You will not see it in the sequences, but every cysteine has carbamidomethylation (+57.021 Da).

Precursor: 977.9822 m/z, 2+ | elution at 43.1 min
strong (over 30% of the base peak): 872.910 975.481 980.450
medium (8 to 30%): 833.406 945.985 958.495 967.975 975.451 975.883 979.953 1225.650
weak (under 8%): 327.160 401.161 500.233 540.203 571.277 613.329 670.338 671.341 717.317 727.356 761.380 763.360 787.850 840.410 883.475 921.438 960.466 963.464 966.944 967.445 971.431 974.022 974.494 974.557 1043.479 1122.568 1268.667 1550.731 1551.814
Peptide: LPHGDQLFVDAPEM[+15.9949]IEK
Conf.: probable, 90%
Elemental formula: C87H135N21O28S | Theoretical neutral mass: 1953.9506 Da | Intensity explained: 25% | Backbone bonds with an ion: 6 of 16 | Protein match: Coatomer subunit beta-2 (At4g31490, Q9SV20) | Protein positions: 161-177
Peaks accounted for:
y7: 833.406
y13: 1550.731
y15^2+: 872.910
y16^2+: 921.438
b7: 761.380
b10: 1122.568
b15^2+: 840.410
p-CH4SO^2+: 945.985

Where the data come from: The analysed material came from Arabidopsis thaliana. Protease for the digest: trypsin. The measurements were made on maXis.